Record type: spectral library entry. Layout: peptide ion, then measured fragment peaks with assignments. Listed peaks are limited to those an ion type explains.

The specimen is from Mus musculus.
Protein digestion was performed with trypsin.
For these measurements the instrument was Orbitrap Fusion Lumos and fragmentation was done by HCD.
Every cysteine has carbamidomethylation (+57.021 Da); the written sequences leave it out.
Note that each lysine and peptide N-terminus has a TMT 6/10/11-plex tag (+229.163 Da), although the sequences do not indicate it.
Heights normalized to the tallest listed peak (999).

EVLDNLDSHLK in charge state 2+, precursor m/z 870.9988
230.170	999	cleaved tag
331.218	236	a1
359.213	694	b1
376.276	769	y1
430.287	206	a2
458.282	480	b2
489.360	490	y2
543.372	62	a3
571.366	199	b3
626.419	275	y3
686.393	886	b4
695.439	51	y4-H2O
713.451	778	y4
772.441	48	a5
800.436	390	b5
828.478	242	y5
861.994	114	parent-H2O++
862.482	106	parent-NH3++
885.525	85	a6
913.521	189	b6
941.562	130	y6
1011.521	68	b7-NH3
1028.546	773	b7
1055.605	430	y7
1087.582	46	a8
1097.568	117	b8-H2O
1115.579	331	b8
1170.631	245	y8
1224.644	238	a9
1234.627	91	b9-H2O
1252.638	352	b9
1283.716	277	y9
1337.724	45	a10
1365.722	136	b10
1382.783	145	y10
Confidence: firm, 99%

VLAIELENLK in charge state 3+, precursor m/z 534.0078
215.139	72	IE-CO internal
225.123	15	IE-H2O internal
226.082	30	EN-H2O internal
230.170	216	cleaved tag
243.134	61	IE internal
244.092	18	EN internal
301.244	65	a1
329.239	136	b1
357.177	15	LEN internal
359.249	12	y1-NH3
376.276	616	y1
414.328	20	a2
442.323	249	b2
471.349	11	y2-H2O
485.365	54	a3
489.360	237	y2
513.360	873	b3
586.376	96	y3-NH3
598.449	47	a4
603.403	329	y3
626.443	540	b4
714.434	64	y4-H2O
715.418	145	y4-NH3
727.491	96	a5
732.445	173	y4
755.486	999	b5
828.502	45	y5-NH3
840.574	13	a6
845.528	49	y5
850.559	10	b6-H2O
868.570	101	b6
956.560	11	y6-H2O
957.544	14	y6-NH3
997.612	49	b7
1111.654	17	b8
Confidence: firm, 99%

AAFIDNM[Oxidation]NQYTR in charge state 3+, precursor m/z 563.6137
120.081	113	immonium F
136.076	37	immonium Y
158.092	32	y1-NH3
175.119	158	y1
230.170	113	cleaved tag
243.109	27	NQ internal
259.140	59	y2-NH3
273.213	48	a1
276.167	191	y2
301.207	154	b1
344.250	76	a2
372.245	583	b2
422.203	40	y3-NH3
439.230	256	y3
491.318	216	a3
519.313	999	b3
549.278	28	y4-H2O
550.262	120	y4-NH3
567.289	164	y4
604.402	59	a4
632.397	227	b4
664.305	76	y5-NH3
681.331	288	y5
747.424	414	b5
764.368	82	y6-CH4SO
833.470	24	a6
843.456	44	b6-H2O
844.443	35	b6-NH3
861.466	132	b6
878.411	79	y7-CH4SO
944.503	28	b7-CH4SO
993.437	92	y8-CH4SO
Confidence: firm, 99%

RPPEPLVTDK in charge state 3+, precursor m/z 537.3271
183.149	124	PL-CO internal
211.144	101	PL internal
230.170	891	cleaved tag
233.652	98	b2-NH3++
324.155	81	PPE internal
346.700	79	b4-NH3++
355.214	670	b4++
376.276	836	y1
386.271	199	b1
403.740	350	b5++
460.282	384	b6++
466.298	105	b2-NH3
491.303	364	y2
509.816	206	b7++
534.293	47	PPEPL internal
592.350	999	y3
612.856	104	y9++
617.853	406	b9++
681.425	134	a4
691.418	629	y4
692.393	719	b4-NH3
709.419	229	b4
804.503	184	y5
901.555	570	y6
902.534	131	b6-NH3
990.629	139	a7
1018.624	102	b7
1224.700	81	y9
1234.700	115	b9
Confidence: firm, 99%

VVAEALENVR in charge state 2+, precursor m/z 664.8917
158.092	71	y1-NH3
175.119	360	y1
186.124	50	NV-CO internal
214.119	85	NV internal
230.170	999	cleaved tag
244.093	48	EN internal
257.161	66	y2-NH3
272.124	44	AEA internal
274.187	66	y2
301.244	376	a1
329.239	521	b1
371.204	89	y3-NH3
388.230	256	y3
400.312	61	a2
428.307	259	b2
499.344	196	b3
517.273	46	y4
600.392	52	a4
628.387	509	b4
630.360	81	y5
655.885	42	parent-H2O++
671.429	50	a5
699.424	761	b5
701.394	383	y6
784.513	47	a6
812.508	373	b6
830.436	159	y7
901.473	507	y8
941.550	337	b7
1000.542	898	y9
1055.592	207	b8
Confidence: firm, 99%